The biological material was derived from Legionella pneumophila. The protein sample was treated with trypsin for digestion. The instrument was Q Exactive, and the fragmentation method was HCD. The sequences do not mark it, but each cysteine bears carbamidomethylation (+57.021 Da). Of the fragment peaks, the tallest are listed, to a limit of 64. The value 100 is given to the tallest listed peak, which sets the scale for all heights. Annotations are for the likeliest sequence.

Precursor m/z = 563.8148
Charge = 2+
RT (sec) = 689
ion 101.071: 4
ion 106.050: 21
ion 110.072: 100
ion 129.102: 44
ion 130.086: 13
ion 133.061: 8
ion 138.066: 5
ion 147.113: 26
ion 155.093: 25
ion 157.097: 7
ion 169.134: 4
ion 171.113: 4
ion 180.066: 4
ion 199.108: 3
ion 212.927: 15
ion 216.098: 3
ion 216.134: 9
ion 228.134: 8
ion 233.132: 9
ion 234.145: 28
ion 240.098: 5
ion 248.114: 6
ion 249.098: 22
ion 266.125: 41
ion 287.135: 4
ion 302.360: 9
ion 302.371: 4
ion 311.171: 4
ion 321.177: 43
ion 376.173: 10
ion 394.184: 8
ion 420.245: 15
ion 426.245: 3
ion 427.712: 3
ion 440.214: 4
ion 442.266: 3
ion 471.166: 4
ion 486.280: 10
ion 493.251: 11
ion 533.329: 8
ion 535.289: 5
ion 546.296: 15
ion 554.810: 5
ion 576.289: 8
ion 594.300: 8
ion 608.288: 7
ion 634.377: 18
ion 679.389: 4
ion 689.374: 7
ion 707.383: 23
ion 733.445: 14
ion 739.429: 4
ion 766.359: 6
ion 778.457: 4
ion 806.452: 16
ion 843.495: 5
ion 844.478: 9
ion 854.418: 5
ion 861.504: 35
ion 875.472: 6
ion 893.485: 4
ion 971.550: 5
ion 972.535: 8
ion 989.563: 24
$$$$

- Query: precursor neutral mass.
  It is 1125.615 Da, since (m/z − 1.00728) × 2 gives that value.

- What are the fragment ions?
  147.113 is y1+ +K, 234.145 is y2+ +S, 321.177 is y3+ +S, 420.245 is y4+ +V, 533.329 is y5+ +L, 634.377 is y6+ +T, 733.445 is y7+ +V, 861.504 is y8+ +Q, 989.563 is y9+ +Q, 266.125 is b2+ +HQ, 394.184 is b3+ +Q, 493.251 is b4+ +V, 594.300 is b5+ +T, 707.383 is b6+ +L, 806.452 is b7+ +V, 893.485 is b8+ +S, 129.102 is y1-H2O+, 130.086 is y1-NH3+, 216.134 is y2-H2O+, 843.495 is y8-H2O+, 844.478 is y8-NH3+, 971.550 is y9-H2O+, 972.535 is y9-NH3+, 486.280 is y9-H2O++, 248.114 is b2-H2O+, 249.098 is b2-NH3+, 376.173 is b3-H2O+, 576.289 is b5-H2O+, 689.374 is b6-H2O+, 875.472 is b8-H2O+, 679.389 is a6+, 778.457 is a7+, 554.810 is prec-H2O++, 228.134 is internal-QV, 442.266 is internal-QVTL, 101.071 is imm. Q, 110.072 is imm. H

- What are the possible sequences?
  HQQVTLVSSK
How sure: 0.99

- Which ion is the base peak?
  m/z 110.072 is assigned as imm. H, that is, the immonium ion of histidine.

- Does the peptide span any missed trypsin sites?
  Count: 0.

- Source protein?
  Small ribosomal subunit protein uS8 (rpsH, Q5ZYM9), residues 22 to 31.

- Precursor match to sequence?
  From the calculated m/z, 563.8144, an error of +0.7 ppm follows.